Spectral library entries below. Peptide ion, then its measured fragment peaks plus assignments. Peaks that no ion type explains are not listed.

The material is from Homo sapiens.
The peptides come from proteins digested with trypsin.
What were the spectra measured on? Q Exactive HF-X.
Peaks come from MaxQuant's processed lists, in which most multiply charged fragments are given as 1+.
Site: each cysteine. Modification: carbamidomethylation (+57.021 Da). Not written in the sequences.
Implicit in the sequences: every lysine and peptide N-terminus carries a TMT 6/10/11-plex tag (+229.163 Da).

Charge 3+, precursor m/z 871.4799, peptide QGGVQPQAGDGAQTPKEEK
[
101.0712	6.9 "imm. Q"
226.1193	11.2 "internal-QP"
230.1709	43.6 "intact tag"
297.1565	5.6 "internal-PQA"
330.2348	9.4 "a1"
358.2297	19.3 "b1"
376.2767	13.3 "y1"
415.2515	6.0 "b2"
469.2053	5.6 "internal-PQAGD"
472.2728	16.9 "b3"
505.3196	8.9 "y2"
543.3472	14.0 "a4"
571.3420	36.4 "b4"
634.3627	6.5 "y3"
671.4061	11.4 "a5"
699.4008	82.8 "b5"
924.5126	9.7 "b7"
995.5497	9.7 "b8"
1088.6750	68.8 "y5"
1167.5997	15.7 "b10"
1189.7235	20.8 "y6"
1300.7563	5.6 "y7-NH3"
1317.7819	9.5 "y7"
1445.8406	41.5 "y9"
1617.8904	10.5 "y11"
1688.9275	7.9 "y12"
1896.0256	4.1 "y14-H2O"
1914.0388	29.4 "y14"
2025.0787	6.8 "y15-NH3"
2255.2075	4.7 "y18"
2612.4331	100.0 "p"
]
Est. probability: 99%

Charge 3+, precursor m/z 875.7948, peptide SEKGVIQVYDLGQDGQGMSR
[
101.0711	4.3 "imm. Q"
136.0760	6.2 "imm. Y"
158.0927	3.3 "y1-NH3"
175.1193	12.2 "y1"
230.1707	27.6 "intact tag"
245.1250	4.0 "y2-NH3"
262.1516	3.6 "y2"
279.0982	3.6 "internal-YD"
317.2029	4.0 "b1"
446.2457	5.5 "b2"
450.2135	6.1 "y4"
635.2941	49.6 "y6"
750.3214	7.0 "y7"
803.5048	4.1 "b3"
860.5258	17.9 "b4"
931.5994	48.9 "a5"
935.4019	19.5 "y9"
959.5944	56.8 "b5"
1044.6842	12.8 "a6"
1048.4863	25.8 "y10"
1072.6787	45.5 "b6"
1163.5135	12.4 "y11"
1172.7430	20.4 "a7"
1200.7382	100.0 "b7"
1271.8109	7.3 "a8"
1299.8068	27.6 "b8"
1326.5763	15.9 "y12"
1425.6448	7.0 "y13"
1462.8711	7.1 "b9"
1553.7020	4.1 "y14"
1560.8732	4.0 "b10-NH3"
1577.8984	44.0 "b10"
1690.9835	3.9 "b11"
2625.3799	25.6 "p"
]
Est. probability: 99%

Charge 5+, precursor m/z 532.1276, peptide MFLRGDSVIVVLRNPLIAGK
[
104.0530	16.4 "imm. M"
120.0811	8.5 "imm. F"
230.1710	18.1 "intact tag"
376.2767	24.4 "y1"
433.2984	40.1 "y2"
504.3359	55.2 "y3"
617.4204	14.1 "y4"
949.5147	22.5 "b6"
1036.5486	13.2 "b7"
1107.6207	15.7 "a8"
1135.6158	22.2 "b8"
1248.7010	25.2 "b9"
1446.8359	9.1 "b11"
1716.0234	48.0 "b13"
1802.0718	32.4 "a14"
1830.0668	100.0 "b14"
1927.1216	18.3 "b15"
2012.2097	58.8 "a16"
2040.2043	21.5 "b16"
]
Est. probability: 98%

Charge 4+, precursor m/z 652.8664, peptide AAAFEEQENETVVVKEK
[
101.0712	13.0 "imm. Q"
102.0552	44.4 "imm. E"
120.0811	41.7 "imm. F"
173.1289	8.6 "internal-TV-CO"
201.1239	7.7 "internal-TV"
226.0827	9.7 "internal-EN-H2O"
230.1710	100.0 "intact tag"
240.0986	13.2 "internal-EQ-H2O"
244.0936	9.3 "internal-EN"
258.1092	5.6 "internal-EQ"
273.2132	8.5 "a1"
301.2083	19.2 "b1"
372.2455	34.7 "b2"
376.2769	23.5 "y1"
415.2879	10.4 "a3"
443.2828	71.9 "b3"
505.3194	12.3 "y2"
562.3575	12.2 "a4"
590.3519	55.3 "b4"
691.3997	10.9 "a5"
719.3950	53.0 "b5"
848.4384	17.2 "b6"
862.5788	19.1 "y3"
961.6473	29.2 "y4"
1060.7157	43.1 "y5"
1159.7848	21.3 "y6"
1260.8333	18.9 "y7"
1389.8761	6.8 "y8"
]
Est. probability: 99%

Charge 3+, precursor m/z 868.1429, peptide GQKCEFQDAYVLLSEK
[
120.0810	3.0 "imm. F"
136.0760	6.0 "imm. Y"
230.1709	36.0 "intact tag"
376.2767	19.8 "y1"
505.3195	9.5 "y2"
592.3520	28.9 "y3"
705.4366	22.1 "y4"
818.5209	19.9 "y5"
904.5455	2.7 "a4"
917.5892	8.4 "y6"
932.5407	2.9 "b4"
1033.5887	9.0 "a5"
1061.5840	16.0 "b5"
1080.6531	4.0 "y7"
1151.6898	4.4 "y8"
1180.6580	7.5 "a6"
1208.6526	10.1 "b6"
1308.7162	6.0 "a7"
1336.7125	11.5 "b7"
1434.7147	4.6 "b8-NH3"
1451.7393	100.0 "b8"
1494.7806	5.0 "a9"
1522.7769	50.8 "b9"
1657.8450	17.1 "a10"
1668.8243	2.9 "b10-NH3"
1685.8406	35.7 "b10"
1756.9154	3.6 "a11"
1784.9098	13.3 "b11"
1897.9941	4.5 "b12"
]
Est. probability: 99%